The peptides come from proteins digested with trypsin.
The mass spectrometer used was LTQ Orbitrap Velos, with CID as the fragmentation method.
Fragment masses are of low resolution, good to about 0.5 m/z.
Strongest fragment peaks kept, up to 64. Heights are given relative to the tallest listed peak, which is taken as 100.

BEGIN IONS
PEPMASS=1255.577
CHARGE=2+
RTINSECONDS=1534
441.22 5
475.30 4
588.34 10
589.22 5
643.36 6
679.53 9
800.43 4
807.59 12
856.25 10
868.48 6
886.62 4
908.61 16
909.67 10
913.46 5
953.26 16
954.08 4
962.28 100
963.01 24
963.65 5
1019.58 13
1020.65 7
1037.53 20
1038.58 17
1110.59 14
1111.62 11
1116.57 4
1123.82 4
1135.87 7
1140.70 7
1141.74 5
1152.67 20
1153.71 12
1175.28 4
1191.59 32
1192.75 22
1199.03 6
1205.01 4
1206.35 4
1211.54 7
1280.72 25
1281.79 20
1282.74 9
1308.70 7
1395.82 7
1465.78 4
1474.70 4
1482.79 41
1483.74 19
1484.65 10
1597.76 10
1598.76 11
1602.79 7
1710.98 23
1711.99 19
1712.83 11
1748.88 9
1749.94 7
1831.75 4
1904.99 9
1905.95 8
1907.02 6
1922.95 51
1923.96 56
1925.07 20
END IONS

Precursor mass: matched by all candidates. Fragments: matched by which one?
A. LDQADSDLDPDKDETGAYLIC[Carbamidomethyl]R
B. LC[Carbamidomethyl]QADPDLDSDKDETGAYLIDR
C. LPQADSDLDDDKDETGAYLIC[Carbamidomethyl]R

B = LC[Carbamidomethyl]QADPDLDSDKDETGAYLIDR. How many b and y ions does each candidate match? 3 for A, 21 for B and 2 for C.

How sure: confident
Fragment matches:
588.34	b5
589.22	b5 M+1
679.53	y5
800.43	b7
807.59	y7
856.25	y15^2
908.61	y8
909.67	y8 M+1
913.46	b8
953.26	y17-H2O^2
962.28	y17^2
1019.58	y9-H2O or y18^2
1037.53	y9
1038.58	y9 M+1
1152.67	y10
1153.71	y10 M+1
1199.03	y21^2
1280.72	y11
1281.79	y11 M+1
1395.82	y12
1465.78	y13-NH3
1482.79	y13
1483.74	y13 M+1
1597.76	y14
1598.76	y14 M+1
1602.79	b14
1710.98	y15
1711.99	y15 M+1
1831.75	b17
1904.99	y17-H2O
1922.95	y17
1923.96	y17 M+1